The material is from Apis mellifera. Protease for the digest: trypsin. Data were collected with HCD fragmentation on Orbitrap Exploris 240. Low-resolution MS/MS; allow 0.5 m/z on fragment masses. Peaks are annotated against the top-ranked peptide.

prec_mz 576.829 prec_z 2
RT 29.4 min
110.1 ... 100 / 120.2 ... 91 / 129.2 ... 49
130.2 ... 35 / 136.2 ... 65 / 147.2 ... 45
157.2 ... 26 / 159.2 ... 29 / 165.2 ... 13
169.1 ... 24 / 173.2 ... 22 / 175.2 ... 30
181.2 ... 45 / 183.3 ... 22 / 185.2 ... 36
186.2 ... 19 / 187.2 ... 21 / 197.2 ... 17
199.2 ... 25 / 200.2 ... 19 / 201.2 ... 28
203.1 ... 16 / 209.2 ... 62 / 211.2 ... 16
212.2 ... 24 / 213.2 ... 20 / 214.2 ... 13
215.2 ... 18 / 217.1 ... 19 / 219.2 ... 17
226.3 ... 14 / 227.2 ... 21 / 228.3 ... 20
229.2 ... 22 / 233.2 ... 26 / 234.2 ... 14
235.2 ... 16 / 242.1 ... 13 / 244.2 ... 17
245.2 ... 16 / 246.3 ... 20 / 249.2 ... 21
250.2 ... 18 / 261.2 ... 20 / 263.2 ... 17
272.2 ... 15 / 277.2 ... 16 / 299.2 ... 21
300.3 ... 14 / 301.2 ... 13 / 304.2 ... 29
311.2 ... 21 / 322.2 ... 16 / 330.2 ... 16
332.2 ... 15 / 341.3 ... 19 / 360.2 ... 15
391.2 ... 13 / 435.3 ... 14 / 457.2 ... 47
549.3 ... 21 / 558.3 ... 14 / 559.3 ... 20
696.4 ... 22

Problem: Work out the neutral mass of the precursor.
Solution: 1151.643 Da = 2 × (m/z − 1.00728).

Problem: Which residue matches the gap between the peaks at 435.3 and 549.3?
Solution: Here the gap is 114.0, a match for asparagine (N) with its residue mass of 114.0.

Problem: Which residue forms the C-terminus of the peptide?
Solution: Residue: lysine (K).

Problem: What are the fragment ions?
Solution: y1 (147.2); y2 (246.3); y3 (360.2); y4 (457.2); b2 (209.2); b3 (322.2); b4 (435.3); b5 (549.3); b6 (696.4); y1-18 (129.2); b3-18 (304.2); a2 (181.2); imm F (120.2)

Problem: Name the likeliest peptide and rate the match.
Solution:
1. HALLNFPNVK (almost certain)